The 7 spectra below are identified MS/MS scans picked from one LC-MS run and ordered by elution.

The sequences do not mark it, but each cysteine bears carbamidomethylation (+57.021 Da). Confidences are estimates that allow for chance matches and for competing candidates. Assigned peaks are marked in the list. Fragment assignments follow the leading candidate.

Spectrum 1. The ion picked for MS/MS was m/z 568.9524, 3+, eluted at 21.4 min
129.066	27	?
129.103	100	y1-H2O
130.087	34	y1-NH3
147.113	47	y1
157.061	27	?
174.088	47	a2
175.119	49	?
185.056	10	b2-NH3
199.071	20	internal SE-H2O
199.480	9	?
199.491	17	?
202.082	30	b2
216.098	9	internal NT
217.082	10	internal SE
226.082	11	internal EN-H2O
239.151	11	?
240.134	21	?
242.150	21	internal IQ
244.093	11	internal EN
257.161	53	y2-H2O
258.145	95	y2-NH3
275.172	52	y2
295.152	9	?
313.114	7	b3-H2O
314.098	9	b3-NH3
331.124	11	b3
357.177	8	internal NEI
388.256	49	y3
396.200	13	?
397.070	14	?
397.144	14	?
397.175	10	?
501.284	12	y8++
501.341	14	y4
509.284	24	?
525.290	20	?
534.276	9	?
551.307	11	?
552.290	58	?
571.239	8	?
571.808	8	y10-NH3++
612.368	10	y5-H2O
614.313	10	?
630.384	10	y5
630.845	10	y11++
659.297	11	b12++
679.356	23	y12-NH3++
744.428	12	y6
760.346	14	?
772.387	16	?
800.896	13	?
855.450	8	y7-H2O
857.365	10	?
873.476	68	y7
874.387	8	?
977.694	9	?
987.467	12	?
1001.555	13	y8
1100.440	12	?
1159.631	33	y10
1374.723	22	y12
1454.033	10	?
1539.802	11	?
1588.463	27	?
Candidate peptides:
#1 NSENTGTKENEIIQK, 99%
Elemental formula: C69H117N21O29; Share of listed intensity explained: 64%; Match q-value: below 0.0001

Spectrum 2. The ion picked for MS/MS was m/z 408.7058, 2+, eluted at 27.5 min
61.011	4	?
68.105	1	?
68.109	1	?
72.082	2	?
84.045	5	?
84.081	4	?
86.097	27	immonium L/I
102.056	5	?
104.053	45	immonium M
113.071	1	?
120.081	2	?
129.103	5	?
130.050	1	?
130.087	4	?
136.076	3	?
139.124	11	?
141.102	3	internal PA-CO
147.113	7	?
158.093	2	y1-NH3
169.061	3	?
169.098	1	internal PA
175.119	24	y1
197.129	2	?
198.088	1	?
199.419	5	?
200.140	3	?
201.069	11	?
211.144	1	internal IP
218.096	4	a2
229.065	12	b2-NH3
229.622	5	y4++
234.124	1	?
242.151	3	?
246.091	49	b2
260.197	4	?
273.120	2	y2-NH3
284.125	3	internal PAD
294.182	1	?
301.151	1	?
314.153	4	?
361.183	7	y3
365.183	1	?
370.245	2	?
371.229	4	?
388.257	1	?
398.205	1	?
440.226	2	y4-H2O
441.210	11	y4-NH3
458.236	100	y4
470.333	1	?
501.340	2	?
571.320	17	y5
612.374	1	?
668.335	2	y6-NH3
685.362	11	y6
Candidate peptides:
#1 MNIPADR, 99%
Elemental formula: C33H57N11O11S; Share of listed intensity explained: 75%; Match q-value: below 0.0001

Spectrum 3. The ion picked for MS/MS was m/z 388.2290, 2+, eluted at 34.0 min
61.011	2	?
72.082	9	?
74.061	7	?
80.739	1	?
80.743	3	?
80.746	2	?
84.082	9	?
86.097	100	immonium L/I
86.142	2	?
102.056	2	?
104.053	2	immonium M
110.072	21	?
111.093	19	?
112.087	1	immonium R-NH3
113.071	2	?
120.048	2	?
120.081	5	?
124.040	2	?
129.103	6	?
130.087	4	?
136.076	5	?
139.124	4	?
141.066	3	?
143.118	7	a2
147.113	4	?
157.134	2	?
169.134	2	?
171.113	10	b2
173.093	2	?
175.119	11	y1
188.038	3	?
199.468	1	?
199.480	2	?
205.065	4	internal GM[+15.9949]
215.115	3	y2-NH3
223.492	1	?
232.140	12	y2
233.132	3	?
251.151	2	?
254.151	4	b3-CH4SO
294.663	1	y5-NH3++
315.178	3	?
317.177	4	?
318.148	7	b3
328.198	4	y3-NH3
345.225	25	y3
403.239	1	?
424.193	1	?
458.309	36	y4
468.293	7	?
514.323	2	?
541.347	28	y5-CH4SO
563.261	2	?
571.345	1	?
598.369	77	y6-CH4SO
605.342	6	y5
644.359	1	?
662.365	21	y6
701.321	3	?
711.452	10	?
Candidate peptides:
#1 LGM[+15.9949]ILGR, 99%
Elemental formula: C33H62N10O9S; Share of listed intensity explained: 68%; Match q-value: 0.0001

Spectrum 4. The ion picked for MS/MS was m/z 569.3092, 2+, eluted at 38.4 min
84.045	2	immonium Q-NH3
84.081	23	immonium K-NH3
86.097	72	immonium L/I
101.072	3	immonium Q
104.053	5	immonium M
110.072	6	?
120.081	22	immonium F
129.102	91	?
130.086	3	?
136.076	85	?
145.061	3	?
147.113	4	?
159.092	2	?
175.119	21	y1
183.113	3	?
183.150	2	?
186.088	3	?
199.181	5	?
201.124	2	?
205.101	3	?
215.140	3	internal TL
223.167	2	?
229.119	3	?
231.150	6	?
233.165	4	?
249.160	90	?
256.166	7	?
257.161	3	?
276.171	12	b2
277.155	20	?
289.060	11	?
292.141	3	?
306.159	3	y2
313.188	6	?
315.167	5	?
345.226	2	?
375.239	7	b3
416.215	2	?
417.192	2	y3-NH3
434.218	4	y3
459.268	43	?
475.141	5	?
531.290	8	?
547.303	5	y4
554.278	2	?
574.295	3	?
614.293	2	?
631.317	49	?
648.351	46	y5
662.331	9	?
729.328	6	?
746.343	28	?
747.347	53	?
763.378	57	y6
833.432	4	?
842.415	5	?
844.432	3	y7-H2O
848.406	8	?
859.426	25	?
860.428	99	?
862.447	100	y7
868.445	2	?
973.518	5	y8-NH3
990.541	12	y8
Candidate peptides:
#1 FKVDTLQMR, 99%
Elemental formula: C50H84N14O14S; Share of listed intensity explained: 36%; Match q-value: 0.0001

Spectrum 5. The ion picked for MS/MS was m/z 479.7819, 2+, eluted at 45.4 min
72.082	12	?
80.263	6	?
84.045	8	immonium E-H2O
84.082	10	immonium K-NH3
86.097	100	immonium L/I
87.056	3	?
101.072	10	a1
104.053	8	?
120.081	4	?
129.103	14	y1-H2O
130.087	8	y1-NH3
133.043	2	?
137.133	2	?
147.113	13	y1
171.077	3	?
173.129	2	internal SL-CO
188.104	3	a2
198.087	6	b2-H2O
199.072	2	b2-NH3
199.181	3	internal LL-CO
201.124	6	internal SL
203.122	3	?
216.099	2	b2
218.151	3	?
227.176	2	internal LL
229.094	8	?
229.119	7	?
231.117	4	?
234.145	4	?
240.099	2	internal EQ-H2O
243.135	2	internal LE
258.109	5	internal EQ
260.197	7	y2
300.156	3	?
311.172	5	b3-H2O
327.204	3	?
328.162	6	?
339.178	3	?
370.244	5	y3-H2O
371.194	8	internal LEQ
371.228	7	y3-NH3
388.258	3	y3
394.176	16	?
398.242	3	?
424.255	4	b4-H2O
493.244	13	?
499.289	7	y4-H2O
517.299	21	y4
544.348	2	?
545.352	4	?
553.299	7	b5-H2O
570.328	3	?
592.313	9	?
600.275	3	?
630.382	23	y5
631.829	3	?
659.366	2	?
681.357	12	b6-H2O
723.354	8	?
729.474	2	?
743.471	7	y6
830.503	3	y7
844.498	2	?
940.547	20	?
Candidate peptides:
#1 QSLLEQLK, 99%
Elemental formula: C42H75N11O14; Share of listed intensity explained: 65%; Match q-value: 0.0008
Likely interfering peptide: NNVANSLMVVCSK (3+), giving b2 229.094, y2 234.145, b3 328.162, y3 394.176, y4 493.244, y5 592.313, b6 600.275, y6 723.354

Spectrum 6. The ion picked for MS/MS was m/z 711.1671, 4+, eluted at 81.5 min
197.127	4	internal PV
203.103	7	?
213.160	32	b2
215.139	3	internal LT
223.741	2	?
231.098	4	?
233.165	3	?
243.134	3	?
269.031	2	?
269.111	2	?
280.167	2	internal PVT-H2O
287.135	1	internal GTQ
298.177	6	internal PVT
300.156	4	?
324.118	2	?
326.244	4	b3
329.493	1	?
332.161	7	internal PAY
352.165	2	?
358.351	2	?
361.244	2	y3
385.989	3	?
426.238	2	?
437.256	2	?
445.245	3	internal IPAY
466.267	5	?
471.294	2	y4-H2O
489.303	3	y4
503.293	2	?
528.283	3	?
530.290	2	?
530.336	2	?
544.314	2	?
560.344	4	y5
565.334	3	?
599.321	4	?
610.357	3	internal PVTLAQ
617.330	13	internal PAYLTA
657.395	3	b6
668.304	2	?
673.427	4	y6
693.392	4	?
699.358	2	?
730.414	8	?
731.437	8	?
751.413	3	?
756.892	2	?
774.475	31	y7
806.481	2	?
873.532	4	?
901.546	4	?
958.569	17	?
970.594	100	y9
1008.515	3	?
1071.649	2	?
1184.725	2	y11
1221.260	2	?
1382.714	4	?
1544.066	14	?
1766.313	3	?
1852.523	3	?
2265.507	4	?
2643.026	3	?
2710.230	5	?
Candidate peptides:
#1 VLIPAYLTAIGTQSSAATIPVTLAQTIK, 90%
Elemental formula: C130H221N31O39; Share of listed intensity explained: 59%; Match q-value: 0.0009

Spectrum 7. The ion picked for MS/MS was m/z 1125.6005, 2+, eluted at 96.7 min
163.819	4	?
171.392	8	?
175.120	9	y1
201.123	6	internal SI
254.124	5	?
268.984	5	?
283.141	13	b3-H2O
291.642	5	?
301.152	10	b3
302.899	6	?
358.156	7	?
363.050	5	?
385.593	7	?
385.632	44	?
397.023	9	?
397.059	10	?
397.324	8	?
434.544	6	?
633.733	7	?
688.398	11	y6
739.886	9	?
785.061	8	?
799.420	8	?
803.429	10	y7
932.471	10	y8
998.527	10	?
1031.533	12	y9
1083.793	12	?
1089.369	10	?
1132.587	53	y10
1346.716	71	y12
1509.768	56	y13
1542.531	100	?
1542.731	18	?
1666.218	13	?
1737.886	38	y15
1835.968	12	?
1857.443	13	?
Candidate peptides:
#1 VNSIVDLYTLTVEDLASIER, 99%
Elemental formula: C99H164N24O35; Share of listed intensity explained: 46%; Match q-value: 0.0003

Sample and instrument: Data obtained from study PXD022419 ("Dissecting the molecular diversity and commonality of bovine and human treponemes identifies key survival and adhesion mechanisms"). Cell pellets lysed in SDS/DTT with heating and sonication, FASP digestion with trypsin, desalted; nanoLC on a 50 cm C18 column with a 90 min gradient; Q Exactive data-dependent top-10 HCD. Enzymatic digestion was performed using trypsin. Source instrument: Q Exactive.